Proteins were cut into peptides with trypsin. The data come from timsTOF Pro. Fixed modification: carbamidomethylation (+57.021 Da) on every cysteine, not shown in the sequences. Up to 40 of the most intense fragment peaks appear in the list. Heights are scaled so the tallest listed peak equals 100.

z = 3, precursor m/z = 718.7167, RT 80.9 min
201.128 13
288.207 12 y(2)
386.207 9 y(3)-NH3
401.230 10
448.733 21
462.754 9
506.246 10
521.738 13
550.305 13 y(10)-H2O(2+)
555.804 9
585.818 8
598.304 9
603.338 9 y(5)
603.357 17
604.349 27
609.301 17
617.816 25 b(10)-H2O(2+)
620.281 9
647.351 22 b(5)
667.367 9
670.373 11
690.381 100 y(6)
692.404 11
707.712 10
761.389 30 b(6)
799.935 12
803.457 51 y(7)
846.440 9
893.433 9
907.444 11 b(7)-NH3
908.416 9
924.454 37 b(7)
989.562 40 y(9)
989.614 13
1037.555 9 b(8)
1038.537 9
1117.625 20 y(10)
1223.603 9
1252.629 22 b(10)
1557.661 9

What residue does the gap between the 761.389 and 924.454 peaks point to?
Difference 163.065, in line with tyrosine (Y) (residue mass 163.063).

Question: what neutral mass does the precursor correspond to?
2153.128 Da, from (m/z − 1.00728) × 3.

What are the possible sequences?
KNYLQNYIQSVLSSIDLR, 0.99

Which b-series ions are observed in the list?
b5, b6, b7, b8 and b10.

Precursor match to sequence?
Taking 718.7233 as the calculated m/z, the error equals -9.2 ppm.